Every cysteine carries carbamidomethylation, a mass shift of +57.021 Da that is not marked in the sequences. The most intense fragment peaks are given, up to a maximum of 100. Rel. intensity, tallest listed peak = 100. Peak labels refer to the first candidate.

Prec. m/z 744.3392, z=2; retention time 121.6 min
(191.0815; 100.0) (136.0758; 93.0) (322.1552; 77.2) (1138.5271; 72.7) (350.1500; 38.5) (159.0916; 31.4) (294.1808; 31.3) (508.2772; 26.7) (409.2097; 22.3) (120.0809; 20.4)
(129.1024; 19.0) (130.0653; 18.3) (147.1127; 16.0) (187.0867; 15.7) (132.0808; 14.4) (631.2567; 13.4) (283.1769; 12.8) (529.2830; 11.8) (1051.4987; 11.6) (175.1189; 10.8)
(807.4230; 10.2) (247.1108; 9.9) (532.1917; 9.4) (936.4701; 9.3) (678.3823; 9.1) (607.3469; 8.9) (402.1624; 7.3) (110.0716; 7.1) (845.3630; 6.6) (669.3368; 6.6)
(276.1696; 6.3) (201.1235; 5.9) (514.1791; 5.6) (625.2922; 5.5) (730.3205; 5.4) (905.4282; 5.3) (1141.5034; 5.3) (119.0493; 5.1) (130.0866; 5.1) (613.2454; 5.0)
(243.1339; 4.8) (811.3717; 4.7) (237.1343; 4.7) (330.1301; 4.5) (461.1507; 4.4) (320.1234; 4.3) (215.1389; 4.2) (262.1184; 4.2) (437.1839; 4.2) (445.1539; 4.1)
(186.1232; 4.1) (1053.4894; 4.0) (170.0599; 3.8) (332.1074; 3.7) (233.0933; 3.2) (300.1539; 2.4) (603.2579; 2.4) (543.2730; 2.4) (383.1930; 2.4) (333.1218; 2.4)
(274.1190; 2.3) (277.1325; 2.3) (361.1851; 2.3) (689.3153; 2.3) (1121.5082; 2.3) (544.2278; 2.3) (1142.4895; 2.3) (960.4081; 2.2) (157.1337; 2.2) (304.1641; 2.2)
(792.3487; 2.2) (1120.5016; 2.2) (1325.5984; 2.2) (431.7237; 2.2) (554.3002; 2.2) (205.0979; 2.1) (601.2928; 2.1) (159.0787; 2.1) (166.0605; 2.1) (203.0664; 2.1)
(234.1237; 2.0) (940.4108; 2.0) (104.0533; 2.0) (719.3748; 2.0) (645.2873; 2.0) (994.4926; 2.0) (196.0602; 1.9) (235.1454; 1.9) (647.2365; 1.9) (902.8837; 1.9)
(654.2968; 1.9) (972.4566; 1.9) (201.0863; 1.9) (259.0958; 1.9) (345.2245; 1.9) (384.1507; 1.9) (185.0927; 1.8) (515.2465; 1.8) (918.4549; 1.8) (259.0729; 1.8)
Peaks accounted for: 147.1127 y1 +K | 294.1808 y2 +F | 409.2097 y3 +D | 508.2772 y4 +V | 607.3469 y5 +V | 678.3823 y6 +A | 807.4230 y7 +E | 936.4701 y8 +E | 1051.4987 y9 +D | 1138.5271 y10 +S | 350.1500 b2 +YW | 437.1839 b3 +S | 129.1024 y1-H2O | 130.0866 y1-NH3 | 276.1696 y2-H2O | 918.4549 y8-H2O | 1120.5016 y10-H2O | 1121.5082 y10-NH3 | 654.2968 y11-NH3^2+ | 322.1552 a2 | 201.0863 internal EA | 203.0664 internal SD | 274.1190 internal WS | 300.1539 internal EAV | 330.1301 internal EEA | 332.1074 internal SDE | 445.1539 internal DEEA | 461.1507 internal SDEE | 120.0809 F immonium | 136.0758 Y immonium | 159.0916 W immonium
Suggested sequence: YWSDEEAVVDFK
Confidence in the match: 99%
Modifications: none | Chemical formula: C69H94N14O23 | Precursor mass error: +1.5 ppm | Bonds covered: 10 of 11 | Protein match: DNA (cytosine-5)-methyltransferase 1 (DNMT1, P26358) | Position in protein: 1043-1054 | Observed mass: 1486.664 Da | Order taken from the database: Y1-W2

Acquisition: Sample from Homo sapiens. Recorded for this sample: material: peripheral blood mononuclear cell nuclear extract; treatment: none (nuclear proteome); extract: nuclear extract, FASP digest; method: label-free, SAX fractionation; fraction: SAX pH 3. MS2 fragmentation method: HCD.